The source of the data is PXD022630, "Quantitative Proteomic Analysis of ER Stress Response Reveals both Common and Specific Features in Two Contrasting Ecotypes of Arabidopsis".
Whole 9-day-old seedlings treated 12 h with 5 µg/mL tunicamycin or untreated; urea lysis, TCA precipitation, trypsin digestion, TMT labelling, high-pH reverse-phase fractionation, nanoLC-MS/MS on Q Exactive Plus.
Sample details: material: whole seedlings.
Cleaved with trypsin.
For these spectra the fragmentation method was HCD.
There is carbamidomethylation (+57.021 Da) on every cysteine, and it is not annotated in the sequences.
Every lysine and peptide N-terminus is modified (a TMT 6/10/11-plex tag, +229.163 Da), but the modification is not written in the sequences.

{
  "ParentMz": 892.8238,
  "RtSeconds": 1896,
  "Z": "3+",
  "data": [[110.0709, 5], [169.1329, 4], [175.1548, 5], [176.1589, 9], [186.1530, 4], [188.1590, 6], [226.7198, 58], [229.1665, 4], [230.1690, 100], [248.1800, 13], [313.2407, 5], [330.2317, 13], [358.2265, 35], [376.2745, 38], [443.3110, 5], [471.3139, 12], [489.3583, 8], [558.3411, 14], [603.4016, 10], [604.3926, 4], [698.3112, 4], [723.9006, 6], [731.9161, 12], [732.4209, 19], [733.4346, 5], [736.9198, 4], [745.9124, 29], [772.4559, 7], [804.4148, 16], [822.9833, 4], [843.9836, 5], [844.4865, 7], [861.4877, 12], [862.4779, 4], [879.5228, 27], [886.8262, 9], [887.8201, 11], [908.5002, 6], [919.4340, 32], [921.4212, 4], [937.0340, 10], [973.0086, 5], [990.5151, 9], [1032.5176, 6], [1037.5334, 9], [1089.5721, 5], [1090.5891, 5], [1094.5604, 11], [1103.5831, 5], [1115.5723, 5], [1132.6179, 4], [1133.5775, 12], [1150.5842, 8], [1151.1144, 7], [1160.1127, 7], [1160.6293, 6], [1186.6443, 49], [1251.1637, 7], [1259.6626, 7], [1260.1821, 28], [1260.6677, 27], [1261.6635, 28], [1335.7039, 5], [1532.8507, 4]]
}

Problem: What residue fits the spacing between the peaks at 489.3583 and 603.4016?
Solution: The gap comes to 114.0433. The residue that fits is asparagine (N), residue mass 114.0429.

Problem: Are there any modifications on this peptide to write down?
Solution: Modifications to report: none.

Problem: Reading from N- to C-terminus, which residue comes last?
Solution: K = lysine.

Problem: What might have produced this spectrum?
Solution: QLSMDDLTKPVEEENIK - 99%

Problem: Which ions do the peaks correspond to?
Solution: 376.2745 y1+; 489.3583 y2+; 603.4016 y3+; 861.4877 y5+; 990.5151 y6+; 1089.5721 y7+; 1186.6443 y8+; 772.4559 y9++; 822.9833 y10++; 879.5228 y11++; 937.0340 y12++; 1103.5831 y15++; 1160.1127 y16++; 358.2265 b1+; 471.3139 b2+; 558.3411 b3+; 804.4148 b5+; 919.4340 b6+; 1032.5176 b7+; 1133.5775 b8+; 745.9124 b9++; 843.9836 b11++; 908.5002 b12++; 973.0086 b13++; 1037.5334 b14++; 1094.5604 b15++; 1151.1144 b16++; 1115.5723 b8-H2O+; 736.9198 b9-H2O++; 330.2317 a1+; 443.3110 a2+; 886.8262 precursor-H2O+++; 230.1690 whole tag; 844.4865 b11++ M+1; 862.4779 y5+ M+1; 1090.5891 y7+ M+1; 1160.6293 y16++ M+1

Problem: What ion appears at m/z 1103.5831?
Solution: Peak m/z 1103.5831 -> y15++: the last 15 residues (SMDDLTKPVEEENIK), charge 2+.